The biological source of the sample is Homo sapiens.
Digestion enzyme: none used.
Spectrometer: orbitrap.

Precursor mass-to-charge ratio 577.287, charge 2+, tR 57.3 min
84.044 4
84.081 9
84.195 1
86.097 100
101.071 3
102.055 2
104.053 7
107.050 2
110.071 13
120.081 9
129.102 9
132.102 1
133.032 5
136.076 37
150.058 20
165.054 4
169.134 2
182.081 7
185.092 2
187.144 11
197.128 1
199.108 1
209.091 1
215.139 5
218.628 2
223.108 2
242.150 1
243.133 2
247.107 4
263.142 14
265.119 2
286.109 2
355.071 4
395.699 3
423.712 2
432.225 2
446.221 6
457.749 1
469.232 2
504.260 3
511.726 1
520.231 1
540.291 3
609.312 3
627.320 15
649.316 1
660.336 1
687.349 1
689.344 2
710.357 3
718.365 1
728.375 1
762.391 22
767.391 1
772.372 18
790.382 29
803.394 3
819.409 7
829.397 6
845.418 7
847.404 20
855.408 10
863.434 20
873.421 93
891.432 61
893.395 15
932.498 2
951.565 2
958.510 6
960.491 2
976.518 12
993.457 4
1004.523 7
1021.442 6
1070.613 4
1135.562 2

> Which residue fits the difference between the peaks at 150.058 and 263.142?
Taking the difference yields 113.084, in agreement with leucine or isoleucine (L/I), residue mass 113.084.

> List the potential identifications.
TPRGAGSYTIM
Confidence: very high, 99%

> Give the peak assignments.
imm(L/I) (86.097), imm(M) (104.053), imm(Y) (136.076), y1 (150.058), TI-CO internal (187.144), TI-H2O internal (197.128), b2 (199.108), TI internal (215.139), YT-H2O internal (247.107), y2 (263.142), YT internal (265.119), b8^2+ (395.699), b9^2+ (446.221), y9-H2O^2+ (469.232), b6 (540.291), b7-H2O (609.312), b7 (627.320), a8 (762.391), b8-H2O (772.372), b8 (790.382), a9 (863.434), b9-H2O (873.421), b9 (891.432), a10 (976.518), b10 (1004.523)